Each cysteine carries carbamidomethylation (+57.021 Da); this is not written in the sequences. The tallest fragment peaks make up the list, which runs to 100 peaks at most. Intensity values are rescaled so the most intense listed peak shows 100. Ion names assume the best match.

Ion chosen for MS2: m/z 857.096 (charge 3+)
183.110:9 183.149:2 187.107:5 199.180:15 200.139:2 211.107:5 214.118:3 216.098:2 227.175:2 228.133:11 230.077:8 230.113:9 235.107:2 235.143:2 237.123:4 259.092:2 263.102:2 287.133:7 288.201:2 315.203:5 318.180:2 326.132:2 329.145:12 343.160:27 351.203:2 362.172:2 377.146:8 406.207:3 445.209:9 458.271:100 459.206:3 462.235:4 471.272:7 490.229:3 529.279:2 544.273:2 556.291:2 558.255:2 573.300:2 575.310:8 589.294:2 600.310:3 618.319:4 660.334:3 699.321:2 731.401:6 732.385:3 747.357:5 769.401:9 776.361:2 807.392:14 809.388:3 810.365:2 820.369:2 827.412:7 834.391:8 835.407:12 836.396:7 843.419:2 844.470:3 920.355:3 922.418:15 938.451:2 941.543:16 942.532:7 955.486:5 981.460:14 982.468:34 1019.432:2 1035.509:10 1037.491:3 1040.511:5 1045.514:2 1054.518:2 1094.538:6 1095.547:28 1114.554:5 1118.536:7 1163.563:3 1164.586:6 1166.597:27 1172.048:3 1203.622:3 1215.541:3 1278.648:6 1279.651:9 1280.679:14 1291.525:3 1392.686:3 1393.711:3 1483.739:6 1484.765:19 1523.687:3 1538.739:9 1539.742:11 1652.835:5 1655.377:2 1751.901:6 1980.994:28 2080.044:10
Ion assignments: 458.27 y4; 573.30 y5 +D; 660.33 y6 +S; 807.39 y7 +F; 922.42 y8 +D; 1035.51 y9 +L; 1278.65 y11 +N[Deamidated]K; 1392.69 y12 +N; 1539.74 y13 +F; 1652.84 y14 +I; 1751.90 y15 +V; 1980.99 y17 +ND; 2080.04 y18 +V; 1040.51 y18^2+; 228.13 b2 +LN; 343.16 b3 +D; 490.23 b4 +F; 589.29 b5 +V; 955.49 b16^2+; 982.47 y17-NH3^2+; 211.11 b2-NH3; 326.13 b3-NH3; 200.14 a2; 462.24 a4; 187.11 int SV; 214.12 int VN; 230.08 int ND; 235.11 int FS; 263.10 int DF; 329.15 int VND; 362.17 int DFV; 377.15 int NDF; 1279.65 y11 isotope
Peptide: LNDFVNDVIFNN[Deamidated]KLDFSDPSVR (0.70); or LNDFVNDVIFN[Deamidated]NKLDFSDPSVR (0.20)
Same sequence; the site is what is uncertain.
Species: Sordaria macrospora
Precursor neutral mass: 2568.266 Da

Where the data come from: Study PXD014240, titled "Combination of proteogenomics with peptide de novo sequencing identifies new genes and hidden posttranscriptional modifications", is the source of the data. Species sampled: Sordaria macrospora. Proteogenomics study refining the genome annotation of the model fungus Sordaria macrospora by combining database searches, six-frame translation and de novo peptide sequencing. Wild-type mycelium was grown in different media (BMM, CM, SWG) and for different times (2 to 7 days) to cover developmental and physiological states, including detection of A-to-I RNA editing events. Digested with trypsin.